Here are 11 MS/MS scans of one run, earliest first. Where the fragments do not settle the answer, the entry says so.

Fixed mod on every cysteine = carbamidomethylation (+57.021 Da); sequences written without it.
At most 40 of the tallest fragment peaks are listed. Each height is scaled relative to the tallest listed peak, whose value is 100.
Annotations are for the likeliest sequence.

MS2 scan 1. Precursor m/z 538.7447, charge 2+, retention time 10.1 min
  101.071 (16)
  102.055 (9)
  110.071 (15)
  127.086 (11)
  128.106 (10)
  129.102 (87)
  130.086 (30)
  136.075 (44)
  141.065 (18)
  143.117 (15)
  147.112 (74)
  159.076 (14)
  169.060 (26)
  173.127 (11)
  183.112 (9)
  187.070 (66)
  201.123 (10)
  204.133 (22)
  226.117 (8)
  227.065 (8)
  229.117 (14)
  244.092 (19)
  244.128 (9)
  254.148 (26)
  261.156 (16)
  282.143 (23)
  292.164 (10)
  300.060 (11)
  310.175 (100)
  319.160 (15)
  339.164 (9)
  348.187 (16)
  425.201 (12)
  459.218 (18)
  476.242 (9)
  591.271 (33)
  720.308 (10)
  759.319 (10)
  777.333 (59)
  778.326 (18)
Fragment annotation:
- 147.112: y1 +K
- 261.156: y2 +N
- 348.187: y3 +S
- 476.242: y4 +Q
- 591.271: y5 +D
- 720.308: y6 +E
- 777.333: y7 +G
- 187.070: b2 +EG
- 129.102: y1-H2O
- 130.086: y1-NH3
- 244.128: y2-NH3
- 459.218: y4-NH3
- 759.319: y7-H2O
- 169.060: b2-H2O
- 282.143: b3-H2O
- 339.164: b4-H2O
- 102.055: a1
- 159.076: a2
- 244.092: DQ internal
- 101.071: imm. Q
Sequence: EGLGEDQSNK (confidence 99%)

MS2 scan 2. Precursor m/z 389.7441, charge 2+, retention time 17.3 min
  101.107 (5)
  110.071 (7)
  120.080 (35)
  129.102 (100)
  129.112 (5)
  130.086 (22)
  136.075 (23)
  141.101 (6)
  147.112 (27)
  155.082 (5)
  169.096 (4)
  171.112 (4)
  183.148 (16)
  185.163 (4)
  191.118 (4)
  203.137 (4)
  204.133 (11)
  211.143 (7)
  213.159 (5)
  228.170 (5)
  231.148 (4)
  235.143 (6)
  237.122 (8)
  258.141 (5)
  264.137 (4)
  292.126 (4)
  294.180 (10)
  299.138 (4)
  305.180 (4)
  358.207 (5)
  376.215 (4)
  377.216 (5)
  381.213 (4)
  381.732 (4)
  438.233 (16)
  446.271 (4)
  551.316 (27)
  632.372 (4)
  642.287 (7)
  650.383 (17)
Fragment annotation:
- 147.112: y1 +K
- 294.180: y2 +F
- 381.213: y3 +S
- 438.233: y4 +G
- 551.316: y5 +I
- 650.383: y6 +V
- 228.170: b2 +KV
- 632.372: b6
- 129.102: y1-H2O
- 130.086: y1-NH3
- 211.143: b2-NH3
- 101.107: a1
- 171.112: IG internal
- 185.163: VI-CO internal
- 213.159: VI internal
- 258.141: IGS internal
- 292.126: GSF internal
- 120.080: imm. F
Sequence: KVIGSFK (confidence 95%)

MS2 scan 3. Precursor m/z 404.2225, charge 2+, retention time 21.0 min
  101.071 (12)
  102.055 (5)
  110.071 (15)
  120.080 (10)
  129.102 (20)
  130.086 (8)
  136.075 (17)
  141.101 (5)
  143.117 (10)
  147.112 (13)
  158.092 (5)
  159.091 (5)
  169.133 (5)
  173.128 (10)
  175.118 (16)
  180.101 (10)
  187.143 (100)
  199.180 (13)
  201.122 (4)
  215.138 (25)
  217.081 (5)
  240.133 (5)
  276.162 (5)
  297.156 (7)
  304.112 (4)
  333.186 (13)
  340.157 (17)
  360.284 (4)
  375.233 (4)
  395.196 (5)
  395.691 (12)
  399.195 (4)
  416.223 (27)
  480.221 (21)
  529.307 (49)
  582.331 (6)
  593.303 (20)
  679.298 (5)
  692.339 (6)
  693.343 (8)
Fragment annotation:
- 175.118: y1 +R
- 333.186: y3 +SA
- 480.221: y4 +M[+15.9949]
- 593.303: y5 +I
- 297.156: y5(2+)
- 215.138: b2 +TL
- 158.092: y1-NH3
- 416.223: y4-CH4SO
- 529.307: y5-CH4SO
- 187.143: a2
Sequence: TLIM[+15.9949]SAR (confidence 75%)

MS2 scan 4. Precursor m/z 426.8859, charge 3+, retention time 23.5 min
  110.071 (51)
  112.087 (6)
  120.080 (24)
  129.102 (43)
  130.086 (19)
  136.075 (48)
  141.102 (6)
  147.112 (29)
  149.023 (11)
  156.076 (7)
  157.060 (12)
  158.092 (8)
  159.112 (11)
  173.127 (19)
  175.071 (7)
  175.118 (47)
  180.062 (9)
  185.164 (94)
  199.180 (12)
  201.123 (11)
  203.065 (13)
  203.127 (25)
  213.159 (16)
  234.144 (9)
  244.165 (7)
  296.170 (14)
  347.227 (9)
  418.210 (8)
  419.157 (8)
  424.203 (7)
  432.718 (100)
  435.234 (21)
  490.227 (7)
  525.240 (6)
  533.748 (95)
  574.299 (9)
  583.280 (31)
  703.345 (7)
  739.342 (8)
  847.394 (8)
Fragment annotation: no ion series assigned
Sequence: no reliable match

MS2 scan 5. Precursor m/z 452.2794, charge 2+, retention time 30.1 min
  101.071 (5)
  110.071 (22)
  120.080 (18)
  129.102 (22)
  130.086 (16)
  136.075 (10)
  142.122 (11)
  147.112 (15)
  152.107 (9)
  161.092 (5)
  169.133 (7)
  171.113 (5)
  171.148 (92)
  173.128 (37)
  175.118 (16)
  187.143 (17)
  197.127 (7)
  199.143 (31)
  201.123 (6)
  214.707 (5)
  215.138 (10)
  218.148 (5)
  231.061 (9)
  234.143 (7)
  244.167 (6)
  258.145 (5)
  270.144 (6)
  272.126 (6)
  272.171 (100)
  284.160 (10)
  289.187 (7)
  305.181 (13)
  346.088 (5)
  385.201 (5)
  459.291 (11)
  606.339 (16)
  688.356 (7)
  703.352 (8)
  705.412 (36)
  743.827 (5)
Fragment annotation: no ion series assigned
Sequence: none found

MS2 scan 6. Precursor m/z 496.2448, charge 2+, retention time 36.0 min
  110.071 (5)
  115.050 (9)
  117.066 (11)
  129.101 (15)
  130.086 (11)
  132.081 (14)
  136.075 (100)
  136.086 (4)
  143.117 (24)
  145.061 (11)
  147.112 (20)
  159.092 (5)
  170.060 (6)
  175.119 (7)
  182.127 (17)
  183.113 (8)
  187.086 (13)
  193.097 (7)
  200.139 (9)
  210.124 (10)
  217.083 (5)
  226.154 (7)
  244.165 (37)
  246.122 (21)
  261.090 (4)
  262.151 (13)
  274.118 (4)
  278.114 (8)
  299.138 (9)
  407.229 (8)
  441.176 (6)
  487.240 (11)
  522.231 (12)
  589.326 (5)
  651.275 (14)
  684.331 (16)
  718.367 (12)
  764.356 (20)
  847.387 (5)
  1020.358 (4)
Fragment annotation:
- 175.119: y1 +R
- 262.151: y2 +S
- 522.231: y4 +ME
- 651.275: y5 +E
- 764.356: y6 +L
- 210.124: b2-H2O
- 200.139: a2
- 487.240: parent-H2O(2+)
Sequence: QVLEMESR (confidence 95%)

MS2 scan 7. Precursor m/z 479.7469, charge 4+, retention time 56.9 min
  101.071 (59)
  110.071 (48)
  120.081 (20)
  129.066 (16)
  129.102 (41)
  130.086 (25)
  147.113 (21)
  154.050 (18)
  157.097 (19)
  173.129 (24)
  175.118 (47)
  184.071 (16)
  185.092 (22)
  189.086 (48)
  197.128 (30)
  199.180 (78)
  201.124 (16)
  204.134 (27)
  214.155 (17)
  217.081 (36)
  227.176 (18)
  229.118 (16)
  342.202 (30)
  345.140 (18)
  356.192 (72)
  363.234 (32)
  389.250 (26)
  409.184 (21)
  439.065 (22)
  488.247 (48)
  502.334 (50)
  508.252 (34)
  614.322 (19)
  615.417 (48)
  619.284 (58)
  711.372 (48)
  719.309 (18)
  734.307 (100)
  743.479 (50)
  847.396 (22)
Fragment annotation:
- 147.113: y1 +K
- 204.134: y2 +G
- 614.322: y6
- 711.372: y7 +P
- 356.192: y7(2+)
- 129.102: y1-H2O
- 130.086: y1-NH3
- 719.309: b7-NH3
- 409.184: PSSH internal
- 508.252: PSSHV internal
- 101.071: imm. Q
- 110.071: imm. H
Sequence: NNGLHAEIQIDPSSHVGK (confidence 60%)

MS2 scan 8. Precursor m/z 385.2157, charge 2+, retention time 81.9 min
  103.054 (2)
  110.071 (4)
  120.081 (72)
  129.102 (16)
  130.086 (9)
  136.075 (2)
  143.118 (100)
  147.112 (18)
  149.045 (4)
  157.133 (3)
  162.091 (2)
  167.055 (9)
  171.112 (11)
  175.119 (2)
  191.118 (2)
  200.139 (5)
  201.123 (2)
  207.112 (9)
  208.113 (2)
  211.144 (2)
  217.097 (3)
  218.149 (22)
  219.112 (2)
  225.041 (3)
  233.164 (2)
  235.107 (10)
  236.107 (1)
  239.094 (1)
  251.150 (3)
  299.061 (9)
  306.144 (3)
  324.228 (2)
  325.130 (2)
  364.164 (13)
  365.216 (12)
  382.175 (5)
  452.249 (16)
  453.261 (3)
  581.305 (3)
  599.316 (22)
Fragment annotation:
- 147.112: y1 +K
- 218.149: y2 +A
- 365.216: y3 +F
- 452.249: y4 +S
- 599.316: y5 +F
- 171.112: b2 +GL
- 129.102: y1-H2O
- 130.086: y1-NH3
- 200.139: y2-H2O
- 201.123: y2-NH3
- 581.305: y5-H2O
- 143.118: a2
- 191.118: FA-CO internal
- 207.112: FS-CO internal
- 217.097: FS-H2O internal
- 219.112: FA internal
- 235.107: FS internal
- 306.144: SFA internal
- 364.164: FSF-H2O internal
- 382.175: FSF internal
- 120.081: imm. F
Sequence: GLFSFAK (confidence 90%)

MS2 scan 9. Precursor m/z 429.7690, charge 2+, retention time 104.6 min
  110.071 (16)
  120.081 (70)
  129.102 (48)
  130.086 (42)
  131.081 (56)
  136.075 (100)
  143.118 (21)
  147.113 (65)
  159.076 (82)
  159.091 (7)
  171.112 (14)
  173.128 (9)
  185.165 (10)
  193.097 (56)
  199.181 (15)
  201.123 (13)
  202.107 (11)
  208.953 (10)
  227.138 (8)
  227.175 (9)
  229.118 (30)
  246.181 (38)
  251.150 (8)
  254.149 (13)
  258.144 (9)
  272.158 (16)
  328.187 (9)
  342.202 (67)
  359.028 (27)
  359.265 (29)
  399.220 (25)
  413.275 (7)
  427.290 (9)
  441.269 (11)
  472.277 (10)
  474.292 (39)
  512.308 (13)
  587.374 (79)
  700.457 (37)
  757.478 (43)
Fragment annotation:
- 147.113: y1 +K
- 246.181: y2 +V
- 359.265: y3 +L
- 474.292: y4 +D
- 587.374: y5 +L
- 700.457: y6 +L
- 757.478: y7 +G
- 159.076: b2 +TG
- 272.158: b3 +L
- 129.102: y1-H2O
- 130.086: y1-NH3
- 254.149: b3-H2O
- 131.081: a2
- 143.118: GL-CO internal
- 171.112: GL internal
- 199.181: LL-CO internal
- 201.123: LD-CO internal
- 227.175: LL internal
- 229.118: LD internal
- 328.187: DLV internal
- 342.202: LLD internal
- 399.220: GLLD internal
- 441.269: LDLV internal
Sequence: TGLLDLVK (confidence 99%)

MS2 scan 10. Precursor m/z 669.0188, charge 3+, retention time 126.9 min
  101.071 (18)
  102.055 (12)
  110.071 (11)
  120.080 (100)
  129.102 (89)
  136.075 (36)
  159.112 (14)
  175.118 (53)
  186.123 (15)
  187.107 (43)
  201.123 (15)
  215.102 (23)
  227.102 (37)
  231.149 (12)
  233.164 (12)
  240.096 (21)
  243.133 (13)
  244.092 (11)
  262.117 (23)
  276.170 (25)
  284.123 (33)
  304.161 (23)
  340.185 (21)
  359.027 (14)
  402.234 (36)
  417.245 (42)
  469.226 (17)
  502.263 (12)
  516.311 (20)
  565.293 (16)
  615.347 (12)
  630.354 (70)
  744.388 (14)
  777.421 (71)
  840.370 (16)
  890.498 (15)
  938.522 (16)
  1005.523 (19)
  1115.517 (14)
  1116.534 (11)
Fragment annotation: no ion series assigned
Sequence: no peptide assigned

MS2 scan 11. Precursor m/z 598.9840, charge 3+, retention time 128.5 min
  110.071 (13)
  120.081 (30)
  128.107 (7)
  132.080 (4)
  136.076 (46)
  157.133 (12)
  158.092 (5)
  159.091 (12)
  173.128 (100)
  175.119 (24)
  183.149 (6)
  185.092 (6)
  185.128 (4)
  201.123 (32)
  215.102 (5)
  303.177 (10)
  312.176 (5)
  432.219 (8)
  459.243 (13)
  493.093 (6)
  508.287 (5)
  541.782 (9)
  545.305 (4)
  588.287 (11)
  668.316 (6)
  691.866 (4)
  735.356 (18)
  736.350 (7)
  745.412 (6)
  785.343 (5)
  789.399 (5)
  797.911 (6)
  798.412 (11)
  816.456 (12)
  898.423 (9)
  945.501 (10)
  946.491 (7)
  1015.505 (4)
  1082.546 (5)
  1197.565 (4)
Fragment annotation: no ion series assigned
Sequence: unassigned

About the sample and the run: The protease used was trypsin. Recorded with HCD fragmentation (instrument: Q Exactive).